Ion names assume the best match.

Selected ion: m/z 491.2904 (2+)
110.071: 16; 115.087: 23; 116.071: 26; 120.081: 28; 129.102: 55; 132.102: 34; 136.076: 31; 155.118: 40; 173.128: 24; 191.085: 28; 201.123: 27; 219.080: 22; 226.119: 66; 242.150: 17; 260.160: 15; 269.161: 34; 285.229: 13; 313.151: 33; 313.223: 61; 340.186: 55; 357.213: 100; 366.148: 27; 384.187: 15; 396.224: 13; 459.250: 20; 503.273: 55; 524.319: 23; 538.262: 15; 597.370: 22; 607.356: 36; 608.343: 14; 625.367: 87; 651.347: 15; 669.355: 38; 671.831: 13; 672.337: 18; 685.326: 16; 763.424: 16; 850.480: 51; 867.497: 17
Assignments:
132.102 → y1 +L
260.160 → y2 +Q
357.213 → y3 +P
669.355 → y6 +PNT
313.223 → b3 +KIA
524.319 → b5 +PN
625.367 → b6 +T
850.480 → b8 +PQ
242.150 → y2-H2O
340.186 → y3-NH3
651.347 → y6-H2O
607.356 → b6-H2O
608.343 → b6-NH3
285.229 → a3
597.370 → a6
226.119 → int PQ
313.151 → int PNT
384.187 → int APNT
396.224 → int IAPN
538.262 → int PNTPQ
Proposed peptide: KIAPNTPQL
Probability: 99%
Modifications: none
Formula: C44H76N12O13
Precursor error: +0.8 ppm
Explained intensity: 57%
Backbone bonds with an ion: 5 of 8

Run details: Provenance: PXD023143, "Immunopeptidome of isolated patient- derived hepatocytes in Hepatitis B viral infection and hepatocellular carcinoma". Organism(s): Homo sapiens. Sample details: extract: HLA-I bound peptides (immunoprecipitation). Data were acquired on peptides that had not been treated with a protease. Acquisition: HCD on Orbitrap Fusion Lumos.